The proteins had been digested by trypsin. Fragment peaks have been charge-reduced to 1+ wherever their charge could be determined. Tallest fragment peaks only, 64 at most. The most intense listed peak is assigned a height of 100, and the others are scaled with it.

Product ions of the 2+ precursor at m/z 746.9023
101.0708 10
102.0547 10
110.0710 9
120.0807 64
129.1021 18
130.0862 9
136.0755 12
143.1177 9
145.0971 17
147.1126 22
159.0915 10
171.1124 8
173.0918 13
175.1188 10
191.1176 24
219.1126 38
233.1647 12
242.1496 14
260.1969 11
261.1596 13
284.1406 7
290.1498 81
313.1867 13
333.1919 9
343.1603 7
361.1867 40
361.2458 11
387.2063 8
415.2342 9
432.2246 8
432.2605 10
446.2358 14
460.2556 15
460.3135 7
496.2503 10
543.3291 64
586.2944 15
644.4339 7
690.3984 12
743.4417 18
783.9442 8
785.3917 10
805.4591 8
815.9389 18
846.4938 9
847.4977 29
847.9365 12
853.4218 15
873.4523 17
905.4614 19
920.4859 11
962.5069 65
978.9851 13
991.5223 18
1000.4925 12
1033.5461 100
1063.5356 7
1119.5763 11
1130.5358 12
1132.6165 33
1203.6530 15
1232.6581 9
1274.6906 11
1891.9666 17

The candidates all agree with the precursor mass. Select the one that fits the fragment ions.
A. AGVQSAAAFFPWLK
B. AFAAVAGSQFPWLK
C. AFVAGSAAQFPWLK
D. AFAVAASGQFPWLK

Option B, AFAAVAGSQFPWLK. Count of matched b and y ions: 4 for A, 13 for B, 7 for C and 11 for D.

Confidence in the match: 99%
Ions assigned: imm Q (101.0708), imm F (120.0807), y1-H2O (129.1021), y1-NH3 (130.0862), int AV-CO (143.1177), y1 (147.1126), imm W (159.0915), int AV (171.1124), a2 (191.1176), b2 (219.1126), int AAV (242.1496), y2 (260.1969), int PW (284.1406), b3 (290.1498), int AAVA (313.1867), a4 (333.1919), b4 (361.1867), a5 (432.2605), b5 (460.2556), y4 (543.3291), y5 (690.3984), b9-H2O (785.3917), y8 (962.5069), y9 (1033.5461), y10 (1132.6165), y11 (1203.6530), y12 (1274.6906)